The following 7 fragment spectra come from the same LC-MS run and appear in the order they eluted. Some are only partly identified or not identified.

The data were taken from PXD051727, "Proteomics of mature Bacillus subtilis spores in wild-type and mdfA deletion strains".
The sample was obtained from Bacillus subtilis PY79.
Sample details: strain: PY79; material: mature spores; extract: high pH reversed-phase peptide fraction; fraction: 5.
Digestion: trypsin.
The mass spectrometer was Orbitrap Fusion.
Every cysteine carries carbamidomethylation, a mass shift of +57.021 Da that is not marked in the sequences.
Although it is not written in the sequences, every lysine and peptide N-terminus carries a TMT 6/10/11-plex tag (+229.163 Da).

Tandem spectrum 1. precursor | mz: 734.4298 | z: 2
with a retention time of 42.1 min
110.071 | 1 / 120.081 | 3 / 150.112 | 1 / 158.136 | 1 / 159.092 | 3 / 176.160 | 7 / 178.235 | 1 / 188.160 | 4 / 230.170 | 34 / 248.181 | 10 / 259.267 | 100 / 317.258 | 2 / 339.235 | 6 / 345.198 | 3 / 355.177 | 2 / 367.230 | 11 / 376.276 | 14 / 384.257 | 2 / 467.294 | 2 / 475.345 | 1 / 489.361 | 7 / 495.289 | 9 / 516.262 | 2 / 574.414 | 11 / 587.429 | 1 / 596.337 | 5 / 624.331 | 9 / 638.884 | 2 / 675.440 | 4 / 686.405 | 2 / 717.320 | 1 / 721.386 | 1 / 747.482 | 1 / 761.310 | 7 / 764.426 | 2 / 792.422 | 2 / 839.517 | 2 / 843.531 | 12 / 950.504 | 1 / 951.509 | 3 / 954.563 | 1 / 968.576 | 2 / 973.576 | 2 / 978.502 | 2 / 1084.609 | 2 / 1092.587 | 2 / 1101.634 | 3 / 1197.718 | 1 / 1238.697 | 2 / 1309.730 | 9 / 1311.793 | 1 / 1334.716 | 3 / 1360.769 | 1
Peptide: HQEPAWLK isolated at M+1
Match probability: 0.99
Matched peaks: whole tag = 230.170, y1 = 376.276, y5 = 843.531, b1 = 367.230, b3 = 624.331, b2 = 495.289, y2 = 489.361, a1 = 339.235, a3 = 596.337, y3 = 675.440, a6 13C = 951.509, imm. W = 159.092, b6 = 978.502, b5 = 792.422, internal PAW = 355.177, a2 = 467.294, a5 = 764.426, imm. H = 110.071, a6 = 950.504, y6-H2O = 954.563, b4 = 721.386

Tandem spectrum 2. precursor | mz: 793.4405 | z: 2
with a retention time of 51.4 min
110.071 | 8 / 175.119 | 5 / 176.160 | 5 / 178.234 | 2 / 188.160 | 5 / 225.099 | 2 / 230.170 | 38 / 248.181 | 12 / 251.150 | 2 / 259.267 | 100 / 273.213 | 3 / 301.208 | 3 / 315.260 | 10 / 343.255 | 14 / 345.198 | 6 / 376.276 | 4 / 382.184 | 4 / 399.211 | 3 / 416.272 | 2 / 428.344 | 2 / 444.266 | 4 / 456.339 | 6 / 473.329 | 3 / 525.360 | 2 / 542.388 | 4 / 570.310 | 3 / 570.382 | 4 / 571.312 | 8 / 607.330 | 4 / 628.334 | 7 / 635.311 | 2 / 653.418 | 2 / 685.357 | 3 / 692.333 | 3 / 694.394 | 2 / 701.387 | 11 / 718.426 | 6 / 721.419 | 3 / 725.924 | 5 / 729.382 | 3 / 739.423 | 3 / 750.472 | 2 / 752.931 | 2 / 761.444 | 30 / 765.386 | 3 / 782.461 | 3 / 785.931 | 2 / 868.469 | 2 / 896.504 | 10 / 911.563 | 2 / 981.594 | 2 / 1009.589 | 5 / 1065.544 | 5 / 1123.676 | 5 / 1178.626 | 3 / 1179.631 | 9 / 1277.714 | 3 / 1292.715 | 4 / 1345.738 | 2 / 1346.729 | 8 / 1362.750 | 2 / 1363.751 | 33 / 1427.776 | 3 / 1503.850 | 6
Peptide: LLNM(ox)ENILHSR isolated at M+1
Match probability: 0.85
Runners-up: anything else 0.15
Matched peaks: whole tag = 230.170, b1 = 343.255, b6-CH4SO = 896.504, a1 = 315.260, y10-CH4SO 13C = 1179.631, imm. H = 110.071, b2 = 456.339, y1 = 175.119, b7-CH4SO = 1009.589, y9-CH4SO = 1065.544, y3-NH3 = 382.184, b3 = 570.382, a3 = 542.388, y6 = 739.423, b5-CH4SO = 782.461, y3 = 399.211, y10-CH4SO = 1178.626, b4-CH4SO = 653.418, a2 = 428.344, y7 = 868.469

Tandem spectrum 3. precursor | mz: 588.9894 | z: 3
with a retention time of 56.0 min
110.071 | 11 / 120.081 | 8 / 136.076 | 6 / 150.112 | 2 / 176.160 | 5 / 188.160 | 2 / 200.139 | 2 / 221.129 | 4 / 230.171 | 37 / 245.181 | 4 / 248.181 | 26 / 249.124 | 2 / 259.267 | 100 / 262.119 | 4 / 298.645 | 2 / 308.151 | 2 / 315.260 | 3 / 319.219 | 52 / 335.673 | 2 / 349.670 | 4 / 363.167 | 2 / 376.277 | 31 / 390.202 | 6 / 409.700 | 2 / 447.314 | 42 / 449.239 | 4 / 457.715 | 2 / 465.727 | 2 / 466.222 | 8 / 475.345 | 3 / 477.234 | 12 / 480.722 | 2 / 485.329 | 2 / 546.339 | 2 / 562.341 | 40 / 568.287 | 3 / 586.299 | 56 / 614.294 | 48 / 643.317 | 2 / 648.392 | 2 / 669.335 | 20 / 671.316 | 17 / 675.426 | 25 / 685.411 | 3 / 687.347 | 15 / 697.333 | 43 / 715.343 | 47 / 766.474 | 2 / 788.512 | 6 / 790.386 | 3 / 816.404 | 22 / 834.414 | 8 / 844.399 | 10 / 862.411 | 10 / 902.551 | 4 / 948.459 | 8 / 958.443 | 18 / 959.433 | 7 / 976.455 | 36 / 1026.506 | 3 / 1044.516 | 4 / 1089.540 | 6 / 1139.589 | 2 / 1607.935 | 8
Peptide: CSHTFNLLDAK isolated at M+1
Match probability: 0.99
Matched peaks: a3 = 586.299, b3 = 614.294, b4 = 715.343, b4-H2O = 697.333, y2 = 447.314, y3 = 562.341, whole tag = 230.171, b6 = 976.455, y1 = 376.277, y4 = 675.426, b6-H2O = 958.443, a4 = 687.347, b2 = 477.234, imm. H = 110.071, b5-H2O = 844.399, b5 = 862.411, a5 = 834.414, imm. F = 120.081, a6 = 948.459, b6-NH3 = 959.433, y5 = 788.512, b7 = 1089.540, b1 = 390.202, internal TF-CO = 221.129, internal FN = 262.119, a2 = 449.239, y6 = 902.551, internal TF = 249.124, b3-H2O++ = 298.645, internal TFN = 363.167

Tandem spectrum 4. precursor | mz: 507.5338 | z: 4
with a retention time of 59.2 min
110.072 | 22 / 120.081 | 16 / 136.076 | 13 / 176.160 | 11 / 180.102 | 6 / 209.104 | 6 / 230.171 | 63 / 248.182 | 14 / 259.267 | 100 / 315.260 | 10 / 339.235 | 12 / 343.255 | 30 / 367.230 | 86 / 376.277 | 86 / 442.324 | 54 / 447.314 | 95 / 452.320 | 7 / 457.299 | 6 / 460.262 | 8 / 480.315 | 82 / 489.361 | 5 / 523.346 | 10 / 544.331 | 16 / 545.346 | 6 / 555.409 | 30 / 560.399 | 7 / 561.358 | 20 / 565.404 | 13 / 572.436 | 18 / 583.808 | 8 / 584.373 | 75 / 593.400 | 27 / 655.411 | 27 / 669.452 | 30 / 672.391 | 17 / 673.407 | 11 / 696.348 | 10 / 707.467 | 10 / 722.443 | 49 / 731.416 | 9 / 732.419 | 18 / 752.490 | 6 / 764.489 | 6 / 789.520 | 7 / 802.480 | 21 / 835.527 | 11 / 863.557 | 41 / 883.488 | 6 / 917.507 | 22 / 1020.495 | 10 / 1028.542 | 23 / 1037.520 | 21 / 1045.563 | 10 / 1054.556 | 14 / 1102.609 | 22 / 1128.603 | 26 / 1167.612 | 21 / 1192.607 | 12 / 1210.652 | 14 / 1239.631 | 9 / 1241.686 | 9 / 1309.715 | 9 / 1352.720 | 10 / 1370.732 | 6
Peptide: HLLELM(ox)QDFAHAK
Match probability: 0.99
Precursor mass error: -0.7 ppm
Matched peaks: y2 = 447.314, b1 = 367.230, y1 = 376.277, b2 = 480.315, y3 = 584.373, whole tag = 230.171, b4 = 722.443, b3 = 593.400, y4 = 655.411, y8-CH4SO = 1128.603, y7-NH3 = 1028.542, imm. H = 110.072, y6 = 917.507, y5 = 802.480, imm. F = 120.081, a3 = 565.404, a1 = 339.235, y8 = 1192.607, b5 = 835.527, y7 = 1045.563, y9-CH4SO = 1241.686, a2 = 452.320, internal AH = 209.104, y10-CH4SO = 1370.732

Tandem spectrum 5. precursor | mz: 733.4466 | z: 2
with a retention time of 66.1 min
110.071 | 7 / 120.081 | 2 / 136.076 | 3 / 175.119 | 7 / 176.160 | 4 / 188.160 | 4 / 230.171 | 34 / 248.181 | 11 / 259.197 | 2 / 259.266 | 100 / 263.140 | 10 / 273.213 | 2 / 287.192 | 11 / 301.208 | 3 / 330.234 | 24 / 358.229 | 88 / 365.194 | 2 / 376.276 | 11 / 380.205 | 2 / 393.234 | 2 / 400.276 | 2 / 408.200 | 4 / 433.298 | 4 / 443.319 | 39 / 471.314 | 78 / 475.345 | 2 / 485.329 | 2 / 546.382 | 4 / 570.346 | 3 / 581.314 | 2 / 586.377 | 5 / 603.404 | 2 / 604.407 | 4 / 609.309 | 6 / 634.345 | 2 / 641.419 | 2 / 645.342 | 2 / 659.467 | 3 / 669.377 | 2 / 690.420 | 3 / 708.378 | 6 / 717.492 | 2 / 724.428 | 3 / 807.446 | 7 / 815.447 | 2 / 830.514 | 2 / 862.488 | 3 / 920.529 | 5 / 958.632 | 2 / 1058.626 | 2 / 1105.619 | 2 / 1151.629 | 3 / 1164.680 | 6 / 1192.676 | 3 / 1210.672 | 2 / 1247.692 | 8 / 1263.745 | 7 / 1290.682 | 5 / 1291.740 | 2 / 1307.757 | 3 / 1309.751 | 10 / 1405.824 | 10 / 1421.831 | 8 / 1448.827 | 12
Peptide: YSEVVLIGK
Match probability: 0.75
Runners-up: anything else 0.25
Matched peaks: whole tag = 230.171, y4++ = 330.234, y1 = 376.276, b5 = 807.446, b3 = 609.309, b4 = 708.378, b6 = 920.529, y3 = 546.382, y2 = 433.298, imm. Y = 136.076, y4 = 659.467, b1 = 393.234, a3 = 581.314

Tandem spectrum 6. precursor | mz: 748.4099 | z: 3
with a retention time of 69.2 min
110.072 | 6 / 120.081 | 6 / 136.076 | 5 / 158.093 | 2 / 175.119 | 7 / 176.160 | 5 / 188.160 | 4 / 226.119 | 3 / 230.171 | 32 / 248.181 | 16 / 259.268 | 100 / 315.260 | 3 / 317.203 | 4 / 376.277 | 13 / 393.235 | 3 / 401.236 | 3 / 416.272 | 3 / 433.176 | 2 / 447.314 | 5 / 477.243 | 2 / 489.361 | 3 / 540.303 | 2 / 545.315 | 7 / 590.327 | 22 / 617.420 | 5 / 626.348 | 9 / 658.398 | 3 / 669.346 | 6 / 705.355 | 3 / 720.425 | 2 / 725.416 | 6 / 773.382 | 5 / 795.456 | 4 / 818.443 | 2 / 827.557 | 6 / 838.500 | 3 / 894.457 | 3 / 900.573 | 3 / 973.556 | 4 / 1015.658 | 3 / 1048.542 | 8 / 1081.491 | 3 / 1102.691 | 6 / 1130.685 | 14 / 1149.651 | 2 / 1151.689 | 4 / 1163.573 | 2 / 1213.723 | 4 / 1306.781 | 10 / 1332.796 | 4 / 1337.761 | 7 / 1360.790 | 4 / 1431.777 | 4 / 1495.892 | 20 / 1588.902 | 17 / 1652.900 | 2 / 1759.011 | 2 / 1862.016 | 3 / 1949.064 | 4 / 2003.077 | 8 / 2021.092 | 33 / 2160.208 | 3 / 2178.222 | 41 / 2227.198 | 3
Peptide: SVEIKDM(ox)FIDIGASSR isolated at M+1
Match probability: 0.99
Matched peaks: whole tag = 230.171, y6 = 590.327, b10-CH4SO = 1588.902, b6 = 1130.685, y10-CH4SO = 1048.542, b3 = 545.315, y1 = 175.119, a6 = 1102.691, imm. F = 120.081, b8-CH4SO = 1360.790, b1 = 317.203, b7-CH4SO = 1213.723, b4 = 658.398, b2 = 416.272, y7 = 705.355, b5 = 1015.658, y15-CH4SO = 1862.016, y11-CH4SO = 1163.573, b10 = 1652.900, y1-NH3 = 158.093, y8 = 818.443, y5 = 477.243, b12-CH4SO = 1759.011

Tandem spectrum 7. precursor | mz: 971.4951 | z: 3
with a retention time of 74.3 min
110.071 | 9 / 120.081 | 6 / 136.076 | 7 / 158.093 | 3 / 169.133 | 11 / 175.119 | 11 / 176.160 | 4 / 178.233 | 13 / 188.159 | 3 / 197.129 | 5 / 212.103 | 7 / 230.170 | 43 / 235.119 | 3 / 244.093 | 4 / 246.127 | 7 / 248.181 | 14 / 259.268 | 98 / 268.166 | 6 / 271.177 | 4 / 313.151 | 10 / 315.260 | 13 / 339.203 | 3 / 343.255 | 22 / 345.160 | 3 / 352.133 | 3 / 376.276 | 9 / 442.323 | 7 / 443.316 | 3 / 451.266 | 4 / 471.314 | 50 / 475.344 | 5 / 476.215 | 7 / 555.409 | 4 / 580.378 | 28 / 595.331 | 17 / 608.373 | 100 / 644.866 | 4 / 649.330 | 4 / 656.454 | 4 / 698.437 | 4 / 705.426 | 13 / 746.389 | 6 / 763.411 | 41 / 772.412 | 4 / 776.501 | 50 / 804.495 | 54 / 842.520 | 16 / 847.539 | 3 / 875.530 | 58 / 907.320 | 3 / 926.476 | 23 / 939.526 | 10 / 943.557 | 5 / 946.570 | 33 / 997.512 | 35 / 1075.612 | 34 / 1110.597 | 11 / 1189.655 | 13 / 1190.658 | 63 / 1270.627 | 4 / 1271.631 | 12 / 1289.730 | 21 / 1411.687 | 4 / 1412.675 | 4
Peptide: IQHPVAAENVFGM(ox)CIAYPNTYIR isolated at M+3
Match probability: 0.99
Matched peaks: b3 = 608.373, b9 13C = 1190.658, b6 = 875.530, b5 = 804.495, a5 = 776.501, b2 = 471.314, whole tag = 230.170, y6 = 763.411, y8 = 997.512, b8 = 1075.612, b7 = 946.570, a3 = 580.378, y7 = 926.476, b1 = 343.255, b9++ = 595.331, b9 = 1189.655, b4 = 705.426, a1 = 315.260, y10 13C = 1271.631, y1 = 175.119, internal PV-CO = 169.133, y9 = 1110.597, internal PNT = 313.151, imm. H = 110.071, internal YPNT = 476.215, imm. Y = 136.076, internal PN = 212.103, internal PVA = 268.166, imm. F = 120.081, y6-NH3 = 746.389, internal PV = 197.129, internal EN = 244.093, y3 = 451.266, y10 = 1270.627, y2-NH3 = 271.177, b10++ = 644.866, y5-NH3 = 649.330, internal PVAA = 339.203, internal CIA = 345.160, y1-NH3 = 158.093, internal HP = 235.119, a2 = 443.316, internal FGM(ox) = 352.133, a6 = 847.539